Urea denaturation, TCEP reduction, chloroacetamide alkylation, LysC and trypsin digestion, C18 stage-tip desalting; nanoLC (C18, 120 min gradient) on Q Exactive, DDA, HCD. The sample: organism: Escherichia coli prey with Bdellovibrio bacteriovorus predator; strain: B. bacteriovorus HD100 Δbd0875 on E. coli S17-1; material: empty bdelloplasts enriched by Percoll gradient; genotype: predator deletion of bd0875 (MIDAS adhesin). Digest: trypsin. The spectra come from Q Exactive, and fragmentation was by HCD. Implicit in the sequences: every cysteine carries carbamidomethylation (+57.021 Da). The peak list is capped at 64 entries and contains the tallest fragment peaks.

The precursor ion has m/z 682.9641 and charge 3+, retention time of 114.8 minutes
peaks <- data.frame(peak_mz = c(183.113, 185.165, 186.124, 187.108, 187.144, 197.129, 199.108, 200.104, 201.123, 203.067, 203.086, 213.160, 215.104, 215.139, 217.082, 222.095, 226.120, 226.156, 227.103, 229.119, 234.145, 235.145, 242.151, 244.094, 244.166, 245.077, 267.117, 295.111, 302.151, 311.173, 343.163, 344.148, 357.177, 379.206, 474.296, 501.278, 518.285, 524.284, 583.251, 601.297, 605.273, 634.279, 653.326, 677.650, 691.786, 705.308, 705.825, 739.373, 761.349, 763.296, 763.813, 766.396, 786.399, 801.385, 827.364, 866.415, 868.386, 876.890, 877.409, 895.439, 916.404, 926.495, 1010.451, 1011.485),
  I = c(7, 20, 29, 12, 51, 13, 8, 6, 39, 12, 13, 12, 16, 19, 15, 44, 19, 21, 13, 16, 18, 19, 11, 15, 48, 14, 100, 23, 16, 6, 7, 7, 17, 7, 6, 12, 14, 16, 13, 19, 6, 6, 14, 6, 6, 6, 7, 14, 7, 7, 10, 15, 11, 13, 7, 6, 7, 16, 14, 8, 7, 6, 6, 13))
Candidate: no reliable match
Measured neutral mass: 2045.870 Da